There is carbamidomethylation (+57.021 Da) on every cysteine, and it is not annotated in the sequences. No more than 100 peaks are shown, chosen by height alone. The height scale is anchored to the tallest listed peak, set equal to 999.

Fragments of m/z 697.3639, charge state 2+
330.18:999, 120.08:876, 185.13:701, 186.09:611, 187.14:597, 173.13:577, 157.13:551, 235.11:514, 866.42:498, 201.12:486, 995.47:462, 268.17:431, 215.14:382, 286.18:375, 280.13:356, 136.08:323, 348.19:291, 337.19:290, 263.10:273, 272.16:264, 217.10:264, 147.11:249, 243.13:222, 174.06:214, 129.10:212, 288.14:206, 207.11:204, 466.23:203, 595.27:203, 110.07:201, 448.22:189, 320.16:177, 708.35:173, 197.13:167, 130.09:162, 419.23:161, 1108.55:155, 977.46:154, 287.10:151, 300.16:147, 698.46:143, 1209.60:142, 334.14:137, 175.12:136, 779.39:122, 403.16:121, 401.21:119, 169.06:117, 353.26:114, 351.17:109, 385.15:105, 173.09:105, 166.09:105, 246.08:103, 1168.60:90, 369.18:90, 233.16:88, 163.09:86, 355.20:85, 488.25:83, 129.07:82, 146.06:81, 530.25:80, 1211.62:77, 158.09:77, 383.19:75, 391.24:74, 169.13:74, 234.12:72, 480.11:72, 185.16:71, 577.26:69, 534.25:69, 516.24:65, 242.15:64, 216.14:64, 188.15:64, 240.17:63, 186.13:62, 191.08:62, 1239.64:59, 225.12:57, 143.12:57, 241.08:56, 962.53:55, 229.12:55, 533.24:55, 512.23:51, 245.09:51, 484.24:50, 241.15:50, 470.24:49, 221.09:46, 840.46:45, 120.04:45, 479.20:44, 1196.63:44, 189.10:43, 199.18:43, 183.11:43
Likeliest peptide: LATLESALEEW[Trp->Kynurenin]K, 0.90
Modifications: oxidation to kynurenine on W11
Backbone bonds with an ion: 10 of 11
Measured neutral mass: 1392.713 Da
Fragment matches:
* 129.10 = y1-H2O
* 130.09 = y1-NH3
* 147.11 = y1
* 157.13 = a2
* 185.13 = b2
* 186.13 = b2+i
* 268.17 = b3-H2O
* 272.16 = int SAL
* 286.18 = b3
* 320.16 = y2-NH3
* 337.19 = y2
* 448.22 = y3-H2O
* 466.23 = y3
* 577.26 = y4-H2O
* 595.27 = y4
* 708.35 = y5
* 779.39 = y6
* 866.42 = y7
* 977.46 = y8-H2O
* 995.47 = y8
* 1108.55 = y9
* 1209.60 = y10

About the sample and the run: Species in the dataset: Spodoptera frugiperda and Trichoplusia ni. Sample details: strain: Sf21; material: cells; extract: tryptic peptides, high pH reversed-phase prefractionated; method: MaxQuant Andromeda peak list, HCD FTMS. The proteins underwent trypsin digestion. Charge deconvolution was applied to those fragments whose charge was readable.